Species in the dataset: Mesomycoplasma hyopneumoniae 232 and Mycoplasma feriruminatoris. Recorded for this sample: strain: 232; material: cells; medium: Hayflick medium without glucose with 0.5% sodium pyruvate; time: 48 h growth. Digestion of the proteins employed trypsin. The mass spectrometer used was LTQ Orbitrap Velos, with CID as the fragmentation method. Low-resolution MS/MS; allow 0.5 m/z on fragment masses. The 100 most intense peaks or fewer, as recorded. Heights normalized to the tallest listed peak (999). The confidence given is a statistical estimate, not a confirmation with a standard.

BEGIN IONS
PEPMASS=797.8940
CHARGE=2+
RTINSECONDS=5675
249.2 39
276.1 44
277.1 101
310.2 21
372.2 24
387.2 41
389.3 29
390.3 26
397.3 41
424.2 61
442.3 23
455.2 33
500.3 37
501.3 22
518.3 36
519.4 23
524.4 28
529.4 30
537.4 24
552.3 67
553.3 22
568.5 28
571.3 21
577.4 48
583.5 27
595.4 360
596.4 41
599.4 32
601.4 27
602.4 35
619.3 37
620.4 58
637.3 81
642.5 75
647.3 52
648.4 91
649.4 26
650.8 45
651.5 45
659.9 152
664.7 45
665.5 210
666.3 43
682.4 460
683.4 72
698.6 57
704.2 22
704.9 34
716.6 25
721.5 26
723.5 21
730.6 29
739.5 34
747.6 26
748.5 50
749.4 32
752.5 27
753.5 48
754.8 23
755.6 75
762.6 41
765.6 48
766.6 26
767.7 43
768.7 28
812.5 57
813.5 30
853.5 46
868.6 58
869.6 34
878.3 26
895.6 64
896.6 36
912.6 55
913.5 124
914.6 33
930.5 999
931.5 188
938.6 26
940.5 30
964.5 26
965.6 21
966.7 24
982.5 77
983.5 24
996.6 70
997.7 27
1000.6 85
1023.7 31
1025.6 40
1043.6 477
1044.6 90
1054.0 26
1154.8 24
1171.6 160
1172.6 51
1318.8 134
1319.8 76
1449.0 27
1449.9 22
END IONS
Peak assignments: 310.2 (y2 +YK) | 397.3 (y3 +S) | 595.4 (y5 +PT) | 682.4 (y6 +S) | 930.5 (y8 +FT) | 1043.6 (y9 +L) | 1171.6 (y10 +Q) | 1318.8 (y11 +F) | 659.9 (y11^2) | 277.1 (b2 +FE) | 424.2 (b3 +F) | 552.3 (b4 +Q) | 665.5 (b5 +L) | 812.5 (b6 +F) | 913.5 (b7 +T) | 1000.6 (b8 +S) | 912.6 (y8-H2O) | 1025.6 (y9-H2O) | 647.3 (b5-H2O) | 648.4 (b5-NH3) | 895.6 (b7-H2O) | 982.5 (b8-H2O) | 249.2 (a2) | 524.4 (a4) | 637.3 (a5) | 553.3 (b4 isotope) | 596.4 (y5 isotope) | 649.4 (b5-NH3 isotope) | 666.3 (b5 isotope) | 683.4 (y6 isotope) | 813.5 (b6 isotope) | 896.6 (b7-H2O isotope) | 914.6 (b7 isotope) | 931.5 (y8 isotope) | 1044.6 (y9 isotope) | 1172.6 (y10 isotope) | 1319.8 (y11 isotope)
Sequence: FEFQLFTSPTSYK (99%)
Modifications: none; Chemical formula: C77H107N15O22; Calculated monoisotopic mass: 1593.7715 Da; Explained intensity: 69%; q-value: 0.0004; Protein: Large ribosomal subunit protein uL11 (rplK, Q600J6); Position in protein: 63-75; Measured neutral mass: 1593.773 Da; Residues whose order the peaks leave open: F1-E2, P9-T10, Y12-K13